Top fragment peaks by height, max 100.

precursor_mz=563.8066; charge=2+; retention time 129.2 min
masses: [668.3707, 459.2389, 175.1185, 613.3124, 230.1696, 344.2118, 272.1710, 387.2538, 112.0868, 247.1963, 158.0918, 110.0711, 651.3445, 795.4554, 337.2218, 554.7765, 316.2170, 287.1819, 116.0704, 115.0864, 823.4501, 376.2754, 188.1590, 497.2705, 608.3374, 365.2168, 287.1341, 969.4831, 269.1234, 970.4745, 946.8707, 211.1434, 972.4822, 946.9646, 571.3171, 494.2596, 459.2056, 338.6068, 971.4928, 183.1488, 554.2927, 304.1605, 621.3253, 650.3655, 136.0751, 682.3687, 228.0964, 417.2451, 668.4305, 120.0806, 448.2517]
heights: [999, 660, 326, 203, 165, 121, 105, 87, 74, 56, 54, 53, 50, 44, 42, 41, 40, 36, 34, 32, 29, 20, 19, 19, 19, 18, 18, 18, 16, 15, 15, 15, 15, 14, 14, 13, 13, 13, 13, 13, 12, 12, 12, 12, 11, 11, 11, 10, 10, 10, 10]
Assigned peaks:
mz,ion
175.12,y1
304.16,y2
417.25,y3
571.32,y5
668.37,y6
344.21,b1
459.24,b2
613.31,b4
823.45,b6
158.09,y1-NH3
287.13,y2-NH3
497.27,y4-NH3
554.29,y5-NH3
650.37,y6-H2O
651.34,y6-NH3
316.22,a1
795.46,a6
183.15,internal-PI-CO
211.14,internal-PI
365.22,internal-PGPI
494.26,internal-PGPIE
112.09,immonium R-NH3
230.17,intact tag
Sequence: (tmt)-NDPGPIER [high, 99%]
Modified residues: a TMT 6/10/11-plex tag on the N-terminus | Formula: C45[13C]4H80N13[15N]O16 | Intensity explained: 80% | Cleavages seen: 7 of 7 | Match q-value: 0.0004 | Protein: Kinesin motor domain-containing protein (CHLRE_12g546100v5, A0A2K3D6I6) | Measured neutral mass: 1125.599 Da | Residues the ladder does not order: none

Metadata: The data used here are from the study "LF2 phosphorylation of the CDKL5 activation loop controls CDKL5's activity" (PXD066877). Sample organism: Chlamydomonas reinhardtii. Recorded for this sample: method: TMT 6-plex, Q Exactive Plus. Digestion: trypsin. Fragmentation technique: HCD.